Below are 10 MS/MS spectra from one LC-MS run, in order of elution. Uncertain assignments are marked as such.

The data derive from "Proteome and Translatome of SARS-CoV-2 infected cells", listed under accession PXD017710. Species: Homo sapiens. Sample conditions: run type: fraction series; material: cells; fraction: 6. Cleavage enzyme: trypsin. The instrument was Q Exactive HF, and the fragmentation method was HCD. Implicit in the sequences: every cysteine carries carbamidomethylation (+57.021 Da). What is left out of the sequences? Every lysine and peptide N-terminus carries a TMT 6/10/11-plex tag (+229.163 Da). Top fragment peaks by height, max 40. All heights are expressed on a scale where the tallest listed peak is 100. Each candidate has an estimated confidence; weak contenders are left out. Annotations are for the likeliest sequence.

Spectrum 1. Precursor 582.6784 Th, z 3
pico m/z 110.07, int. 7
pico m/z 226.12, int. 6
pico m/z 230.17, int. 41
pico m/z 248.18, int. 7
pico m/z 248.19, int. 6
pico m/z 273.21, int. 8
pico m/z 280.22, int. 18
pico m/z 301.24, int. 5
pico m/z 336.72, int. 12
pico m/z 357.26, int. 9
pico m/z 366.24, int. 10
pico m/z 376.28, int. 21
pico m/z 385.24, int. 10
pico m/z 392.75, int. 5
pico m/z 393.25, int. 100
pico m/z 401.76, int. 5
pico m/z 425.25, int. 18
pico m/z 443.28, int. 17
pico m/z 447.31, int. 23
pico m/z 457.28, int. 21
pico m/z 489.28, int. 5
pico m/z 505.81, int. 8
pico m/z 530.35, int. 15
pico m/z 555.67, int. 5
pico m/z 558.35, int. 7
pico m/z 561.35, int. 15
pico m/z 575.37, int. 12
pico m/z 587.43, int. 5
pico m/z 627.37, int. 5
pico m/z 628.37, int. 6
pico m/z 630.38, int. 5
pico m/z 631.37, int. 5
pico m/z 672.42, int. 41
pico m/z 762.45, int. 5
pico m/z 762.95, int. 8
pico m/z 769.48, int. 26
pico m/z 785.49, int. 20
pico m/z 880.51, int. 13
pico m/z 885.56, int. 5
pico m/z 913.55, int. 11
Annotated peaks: 230.17 intact tag | 336.72 y4++ | 376.28 y1+ | 385.24 y5++ | 425.25 b3++ | 447.31 y2+ | 489.28 b4++ | 558.35 y3-NH3+ | 561.35 p-CH4SO+++ | 575.37 y3+ | 587.43 b1+ | 672.42 y4+ | 769.48 y5+ | 785.49 b3-CH4SO+ | 880.51 y6-NH3+ | 913.55 b4-CH4SO+
Call: KM(+15.99)DQPPQAK
Confidence in the match: 0.99
Molecular formula: C68[13C]12H135N16[15N]3O21S; Precursor mass error: +1.1 ppm; Share of listed intensity explained: 49%; Source protein: Heat shock 70 kDa protein 4 (HSPA4, P34932)

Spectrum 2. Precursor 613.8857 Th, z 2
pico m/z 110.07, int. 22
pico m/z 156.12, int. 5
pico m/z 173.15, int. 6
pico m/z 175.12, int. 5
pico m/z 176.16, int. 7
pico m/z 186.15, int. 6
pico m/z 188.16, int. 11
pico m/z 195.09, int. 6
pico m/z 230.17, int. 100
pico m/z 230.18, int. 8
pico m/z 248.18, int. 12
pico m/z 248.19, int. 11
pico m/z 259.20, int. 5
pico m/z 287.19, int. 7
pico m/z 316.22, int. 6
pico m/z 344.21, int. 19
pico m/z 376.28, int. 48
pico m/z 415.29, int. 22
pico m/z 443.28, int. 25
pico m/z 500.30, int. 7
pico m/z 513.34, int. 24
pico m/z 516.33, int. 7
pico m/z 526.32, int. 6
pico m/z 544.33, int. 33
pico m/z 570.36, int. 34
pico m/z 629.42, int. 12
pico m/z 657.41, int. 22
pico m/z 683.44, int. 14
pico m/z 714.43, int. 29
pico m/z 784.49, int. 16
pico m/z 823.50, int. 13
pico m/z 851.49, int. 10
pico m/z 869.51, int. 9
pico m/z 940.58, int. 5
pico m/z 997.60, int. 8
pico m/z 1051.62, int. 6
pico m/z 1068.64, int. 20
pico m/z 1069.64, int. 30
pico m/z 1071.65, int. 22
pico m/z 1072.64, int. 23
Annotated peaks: 110.07 immonium H | 195.09 int GH | 230.17 intact tag | 259.20 a1+ | 287.19 b1+ | 316.22 a2+ | 344.21 b2+ | 376.28 y1+ | 415.29 a3+ | 443.28 b3+ | 513.34 y2+ | 516.33 a4+ | 526.32 b4-H2O+ | 544.33 b4+ | 570.36 y3+ | 629.42 a5+ | 657.41 b5+ | 683.44 y4+ | 714.43 b6+ | 784.49 y5+ | 823.50 a7+ | 851.49 b7+ | 940.58 y7+
Call: GGVTLGHK
Confidence in the match: 0.99
Molecular formula: C49[13C]8H97N13[15N]2O14; Precursor mass error: +1.6 ppm; Share of listed intensity explained: 71%; Source protein: Sorbitol dehydrogenase (SORD, Q00796)

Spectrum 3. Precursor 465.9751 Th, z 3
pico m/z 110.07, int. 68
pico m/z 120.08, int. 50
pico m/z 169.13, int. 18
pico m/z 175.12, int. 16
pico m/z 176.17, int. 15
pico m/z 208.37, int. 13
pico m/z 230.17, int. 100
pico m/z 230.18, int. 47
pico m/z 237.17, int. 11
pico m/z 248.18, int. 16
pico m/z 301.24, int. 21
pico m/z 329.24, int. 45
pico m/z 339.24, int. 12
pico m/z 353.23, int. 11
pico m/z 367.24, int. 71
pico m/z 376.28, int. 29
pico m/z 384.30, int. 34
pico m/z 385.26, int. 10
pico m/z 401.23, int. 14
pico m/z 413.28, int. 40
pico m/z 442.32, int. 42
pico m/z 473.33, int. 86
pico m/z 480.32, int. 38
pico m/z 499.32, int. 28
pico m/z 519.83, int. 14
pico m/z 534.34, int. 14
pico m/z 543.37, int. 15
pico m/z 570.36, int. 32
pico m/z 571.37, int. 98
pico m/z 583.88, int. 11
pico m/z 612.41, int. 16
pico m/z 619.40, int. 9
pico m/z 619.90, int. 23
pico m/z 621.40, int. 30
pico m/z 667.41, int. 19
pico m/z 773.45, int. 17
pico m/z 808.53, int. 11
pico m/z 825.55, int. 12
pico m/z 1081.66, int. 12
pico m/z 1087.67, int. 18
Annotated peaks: 230.17 intact tag | 237.17 y2++ | 301.24 a1+ | 329.24 b1+ | 353.23 int PVR | 376.28 y1+ | 413.28 y5++ | 442.32 b2+ | 473.33 y2+ | 534.34 y7++ | 543.37 a3+ | 571.37 b3+ | 612.41 y3-NH3+ | 808.53 y5-NH3+ | 825.55 y5+
Call: VLEPVRPK
Confidence in the match: 0.99
Molecular formula: C59[13C]8H116N14[15N]2O15; Precursor mass error: +1.4 ppm; Share of listed intensity explained: 46%; Source protein: 2-aminoethanethiol dioxygenase (ADO, Q96SZ5)

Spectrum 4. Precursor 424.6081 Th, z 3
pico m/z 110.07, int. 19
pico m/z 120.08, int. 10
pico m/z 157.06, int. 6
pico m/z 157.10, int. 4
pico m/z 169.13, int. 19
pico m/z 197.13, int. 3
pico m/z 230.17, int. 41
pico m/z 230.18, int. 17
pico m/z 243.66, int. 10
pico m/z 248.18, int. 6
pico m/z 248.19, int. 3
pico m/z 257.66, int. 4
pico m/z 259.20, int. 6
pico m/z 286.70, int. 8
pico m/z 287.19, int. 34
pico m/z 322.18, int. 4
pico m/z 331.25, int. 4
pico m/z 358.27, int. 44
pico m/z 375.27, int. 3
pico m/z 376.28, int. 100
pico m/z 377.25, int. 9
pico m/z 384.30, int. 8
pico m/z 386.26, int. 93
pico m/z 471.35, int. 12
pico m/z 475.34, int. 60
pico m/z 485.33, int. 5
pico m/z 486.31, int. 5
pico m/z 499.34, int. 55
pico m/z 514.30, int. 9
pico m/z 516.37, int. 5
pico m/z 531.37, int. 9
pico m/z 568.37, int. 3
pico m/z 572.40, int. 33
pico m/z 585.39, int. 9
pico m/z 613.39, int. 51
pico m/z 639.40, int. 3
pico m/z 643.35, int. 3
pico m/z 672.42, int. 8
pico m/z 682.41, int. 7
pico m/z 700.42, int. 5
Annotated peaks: 169.13 int PV-CO | 197.13 int PV | 230.17 intact tag | 259.20 a1+ | 286.70 y3++ | 287.19 b1+ | 358.27 a2+ | 376.28 y1+ | 386.26 b2+ | 471.35 a3+ | 475.34 y2+ | 499.34 b3+ | 572.40 y3+ | 585.39 a4+ | 613.39 b4+ | 672.42 a5+ | 682.41 b5-H2O+ | 700.42 b5+
Call: GVLNSPVK
Confidence in the match: 0.99
Molecular formula: C52[13C]8H104N12[15N]2O15; Precursor mass error: +0.8 ppm; Share of listed intensity explained: 80%; Source protein: Protein transport protein Sec24C (SEC24C, P53992)

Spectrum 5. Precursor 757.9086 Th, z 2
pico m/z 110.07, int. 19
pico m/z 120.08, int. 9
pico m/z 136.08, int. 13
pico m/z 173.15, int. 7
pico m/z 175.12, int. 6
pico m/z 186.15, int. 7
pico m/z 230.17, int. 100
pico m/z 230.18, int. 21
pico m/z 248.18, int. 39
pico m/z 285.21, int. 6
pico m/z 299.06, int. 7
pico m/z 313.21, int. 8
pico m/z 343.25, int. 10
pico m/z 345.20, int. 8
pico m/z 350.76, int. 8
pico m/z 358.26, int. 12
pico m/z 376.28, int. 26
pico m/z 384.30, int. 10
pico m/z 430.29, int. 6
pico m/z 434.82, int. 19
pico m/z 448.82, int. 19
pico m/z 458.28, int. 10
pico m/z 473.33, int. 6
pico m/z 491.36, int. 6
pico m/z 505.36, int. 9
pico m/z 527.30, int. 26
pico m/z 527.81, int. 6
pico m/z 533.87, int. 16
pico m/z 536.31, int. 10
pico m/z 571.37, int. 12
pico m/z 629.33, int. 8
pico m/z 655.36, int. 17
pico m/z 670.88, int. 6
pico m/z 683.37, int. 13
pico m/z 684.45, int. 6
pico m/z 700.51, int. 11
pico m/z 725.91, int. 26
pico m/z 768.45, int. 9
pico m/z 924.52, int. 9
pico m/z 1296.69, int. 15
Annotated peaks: 120.08 immonium F | 230.17 intact tag | 358.26 y1-H2O+ | 376.28 y1+ | 527.30 b3-CH4SO+ | 536.31 y2+ | 655.36 b4-CH4SO+ | 683.37 y3+ | 725.91 p-CH4SO++ | 768.45 b5-CH4SO+ | 924.52 y5+
Call: M(+15.99)VDQLFCK
Confidence in the match: 0.90
Molecular formula: C61[13C]8H113N13[15N]2O18S2; Precursor mass error: -0.8 ppm; Share of listed intensity explained: 44%; Source protein: General transcription factor II-I (GTF2I, P78347)

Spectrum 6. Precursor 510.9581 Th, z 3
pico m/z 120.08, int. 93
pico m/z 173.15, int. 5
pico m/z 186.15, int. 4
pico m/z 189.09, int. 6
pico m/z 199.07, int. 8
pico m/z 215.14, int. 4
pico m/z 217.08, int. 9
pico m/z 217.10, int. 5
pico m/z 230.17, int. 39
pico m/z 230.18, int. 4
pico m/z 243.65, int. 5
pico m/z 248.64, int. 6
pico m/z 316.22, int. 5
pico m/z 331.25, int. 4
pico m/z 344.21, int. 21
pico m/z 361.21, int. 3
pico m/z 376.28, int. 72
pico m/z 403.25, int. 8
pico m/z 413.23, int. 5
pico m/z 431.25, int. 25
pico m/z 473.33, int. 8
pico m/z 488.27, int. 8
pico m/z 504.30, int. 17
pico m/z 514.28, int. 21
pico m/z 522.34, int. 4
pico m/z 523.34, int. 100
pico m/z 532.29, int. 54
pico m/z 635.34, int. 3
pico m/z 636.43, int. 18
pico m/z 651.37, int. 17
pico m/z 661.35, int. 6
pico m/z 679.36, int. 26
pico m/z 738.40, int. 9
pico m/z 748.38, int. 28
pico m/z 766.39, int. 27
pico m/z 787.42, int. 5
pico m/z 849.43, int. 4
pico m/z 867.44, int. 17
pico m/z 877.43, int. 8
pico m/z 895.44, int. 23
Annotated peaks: 120.08 immonium F | 189.09 int ST | 199.07 int SE-H2O | 217.08 int SE | 230.17 intact tag | 316.22 a1+ | 344.21 b1+ | 376.28 y1+ | 403.25 a2+ | 413.23 b2-H2O+ | 431.25 b2+ | 504.30 a3+ | 514.28 b3-H2O+ | 523.34 y2+ | 532.29 b3+ | 636.43 y3+ | 651.37 a4+ | 661.35 b4-H2O+ | 679.36 b4+ | 738.40 a5+ | 748.38 b5-H2O+ | 766.39 b5+ | 867.44 a6+ | 877.43 b6-H2O+ | 895.44 b6+
Call: NSTFSEIFK
Confidence in the match: 0.99
Molecular formula: C65[13C]8H113N13[15N]2O20; Precursor mass error: +1.9 ppm; Share of listed intensity explained: 90%; Source protein: Transketolase (TKT, P29401)

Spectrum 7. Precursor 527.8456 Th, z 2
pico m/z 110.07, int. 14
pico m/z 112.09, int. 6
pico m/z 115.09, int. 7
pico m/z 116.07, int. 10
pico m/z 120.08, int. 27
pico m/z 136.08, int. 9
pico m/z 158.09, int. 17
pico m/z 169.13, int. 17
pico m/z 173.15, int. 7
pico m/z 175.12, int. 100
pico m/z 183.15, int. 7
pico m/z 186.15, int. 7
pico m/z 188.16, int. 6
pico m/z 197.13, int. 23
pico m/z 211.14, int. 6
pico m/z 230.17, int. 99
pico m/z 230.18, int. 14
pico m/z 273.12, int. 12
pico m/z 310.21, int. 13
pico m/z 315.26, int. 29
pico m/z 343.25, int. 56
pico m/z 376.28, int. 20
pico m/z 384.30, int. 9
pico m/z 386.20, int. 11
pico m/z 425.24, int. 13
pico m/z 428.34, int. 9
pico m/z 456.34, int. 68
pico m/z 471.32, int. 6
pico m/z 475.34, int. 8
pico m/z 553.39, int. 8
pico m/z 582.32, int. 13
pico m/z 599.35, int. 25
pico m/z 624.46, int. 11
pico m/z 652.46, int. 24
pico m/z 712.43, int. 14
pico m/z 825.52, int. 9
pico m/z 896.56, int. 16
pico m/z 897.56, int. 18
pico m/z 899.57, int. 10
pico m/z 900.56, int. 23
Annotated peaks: 112.09 immonium R-NH3 | 158.09 y1-NH3+ | 169.13 int PV-CO | 175.12 y1+ | 183.15 int LP-CO | 197.13 int PV | 211.14 int LP | 230.17 intact tag | 273.12 y2-NH3+ | 310.21 int LPV | 315.26 a1+ | 343.25 b1+ | 386.20 y3-NH3+ | 425.24 int PVLD | 428.34 a2+ | 456.34 b2+ | 553.39 b3+ | 582.32 y5-NH3+ | 599.35 y5+ | 624.46 a4+ | 652.46 b4+ | 712.43 y6+
Call: LLPVLDR
Confidence in the match: 0.50
Next best: LIPVLDR 0.50
The sequence fits with Ile and with Leu.

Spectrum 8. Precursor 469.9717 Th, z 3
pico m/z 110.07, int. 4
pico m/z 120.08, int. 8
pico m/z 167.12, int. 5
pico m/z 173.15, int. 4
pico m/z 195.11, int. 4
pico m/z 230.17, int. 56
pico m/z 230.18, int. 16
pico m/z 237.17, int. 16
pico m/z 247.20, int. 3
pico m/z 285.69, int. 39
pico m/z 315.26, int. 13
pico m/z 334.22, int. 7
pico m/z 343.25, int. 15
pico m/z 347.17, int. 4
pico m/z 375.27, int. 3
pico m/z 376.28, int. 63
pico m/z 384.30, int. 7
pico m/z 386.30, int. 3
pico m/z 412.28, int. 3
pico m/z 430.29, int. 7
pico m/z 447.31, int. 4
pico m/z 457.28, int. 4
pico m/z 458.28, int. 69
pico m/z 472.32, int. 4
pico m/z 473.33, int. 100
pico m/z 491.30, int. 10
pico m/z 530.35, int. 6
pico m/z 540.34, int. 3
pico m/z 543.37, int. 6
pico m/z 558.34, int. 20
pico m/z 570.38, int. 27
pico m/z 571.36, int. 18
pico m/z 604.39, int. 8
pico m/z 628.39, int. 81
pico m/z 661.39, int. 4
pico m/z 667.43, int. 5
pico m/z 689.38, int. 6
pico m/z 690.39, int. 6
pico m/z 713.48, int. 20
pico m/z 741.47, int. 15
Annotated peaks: 167.12 int PP-CO | 195.11 int PP | 230.17 intact tag | 237.17 y2++ | 285.69 y3++ | 315.26 a1+ | 334.22 y4++ | 343.25 b1+ | 376.28 y1+ | 430.29 a2+ | 458.28 b2+ | 473.33 y2+ | 543.37 a3+ | 570.38 y3+ | 571.36 b3+ | 628.39 b4+ | 667.43 y4+ | 713.48 a5+ | 741.47 b5+
Call: IDIGLPPPK
Confidence in the match: 0.99
Molecular formula: C61[13C]8H116N12[15N]2O16; Precursor mass error: +2.1 ppm; Share of listed intensity explained: 82%; Source protein: Large ribosomal subunit protein mL38 (MRPL38, Q96DV4)

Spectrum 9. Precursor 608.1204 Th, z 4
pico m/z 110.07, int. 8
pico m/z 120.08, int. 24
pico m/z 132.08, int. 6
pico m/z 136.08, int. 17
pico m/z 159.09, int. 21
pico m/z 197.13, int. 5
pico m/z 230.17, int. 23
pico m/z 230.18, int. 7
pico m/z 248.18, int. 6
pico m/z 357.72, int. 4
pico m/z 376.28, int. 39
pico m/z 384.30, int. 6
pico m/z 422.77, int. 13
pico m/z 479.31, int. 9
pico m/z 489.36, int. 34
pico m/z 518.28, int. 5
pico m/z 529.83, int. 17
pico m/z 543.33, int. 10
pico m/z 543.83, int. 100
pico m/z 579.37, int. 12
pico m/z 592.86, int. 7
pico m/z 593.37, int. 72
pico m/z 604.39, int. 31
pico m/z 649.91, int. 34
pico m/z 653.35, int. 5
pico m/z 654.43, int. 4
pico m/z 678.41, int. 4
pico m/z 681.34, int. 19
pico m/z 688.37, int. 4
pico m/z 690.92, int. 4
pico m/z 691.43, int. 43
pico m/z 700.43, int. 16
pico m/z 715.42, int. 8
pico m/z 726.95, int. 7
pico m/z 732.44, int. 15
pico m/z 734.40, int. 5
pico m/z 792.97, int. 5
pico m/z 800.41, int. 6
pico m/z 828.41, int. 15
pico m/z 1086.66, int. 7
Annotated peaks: 230.17 intact tag | 357.72 y4-H2O++ | 376.28 y1+ | 422.77 b3++ | 479.31 b4++ | 489.36 y2+ | 543.83 b5++ | 593.37 b6++ | 604.39 y3+ | 649.91 b7++ | 691.43 b8-H2O++ | 700.43 b8++ | 715.42 y4-NH3+ | 726.95 b9-H2O++ | 732.44 y4+ | 792.97 b10++ | 1086.66 b5+
Call: KQELEVLTANIQDLK
Confidence in the match: 0.99
Molecular formula: C100[13C]12H192N23[15N]3O32; Precursor mass error: +0.6 ppm; Share of listed intensity explained: 68%; Source protein: Kinetochore protein Spc25 (SPC25, Q9HBM1)

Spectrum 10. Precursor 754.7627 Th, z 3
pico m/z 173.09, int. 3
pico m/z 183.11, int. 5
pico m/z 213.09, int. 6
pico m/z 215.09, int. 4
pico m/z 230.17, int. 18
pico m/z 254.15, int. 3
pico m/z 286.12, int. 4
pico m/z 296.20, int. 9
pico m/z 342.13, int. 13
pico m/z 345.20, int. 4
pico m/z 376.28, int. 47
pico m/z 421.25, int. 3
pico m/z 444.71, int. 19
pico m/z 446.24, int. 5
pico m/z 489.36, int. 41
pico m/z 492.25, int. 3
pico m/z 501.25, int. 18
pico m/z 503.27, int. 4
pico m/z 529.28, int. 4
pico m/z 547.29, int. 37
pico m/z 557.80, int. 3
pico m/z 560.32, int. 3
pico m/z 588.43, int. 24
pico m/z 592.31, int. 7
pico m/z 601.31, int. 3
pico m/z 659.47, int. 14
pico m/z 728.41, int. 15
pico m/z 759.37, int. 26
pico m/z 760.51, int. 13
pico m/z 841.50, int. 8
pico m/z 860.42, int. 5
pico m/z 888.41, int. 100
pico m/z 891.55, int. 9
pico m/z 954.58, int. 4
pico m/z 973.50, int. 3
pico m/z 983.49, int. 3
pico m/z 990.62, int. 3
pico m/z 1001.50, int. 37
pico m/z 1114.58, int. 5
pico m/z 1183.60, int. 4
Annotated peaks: 173.09 int TA | 213.09 int PD | 230.17 intact tag | 342.13 int PDE | 345.20 b1+ | 376.28 y1+ | 446.24 b2+ | 489.36 y2+ | 529.28 b3-H2O+ | 547.29 b3+ | 588.43 y3+ | 659.47 y4+ | 759.37 b5+ | 760.51 y5+ | 860.42 a6+ | 888.41 b6+ | 891.55 y6+ | 983.49 b7-H2O+ | 990.62 y7+ | 1001.50 b7+ | 1114.58 b8+ | 1183.60 b9-H2O+
Call: DTTPDELLSAVMTAVLK
Confidence in the match: 0.99
Molecular formula: C94[13C]8H174N20[15N]2O32S; Precursor mass error: +3.0 ppm; Share of listed intensity explained: 78%; Source protein: 3-ketoacyl-CoA thiolase, peroxisomal (ACAA1, P09110)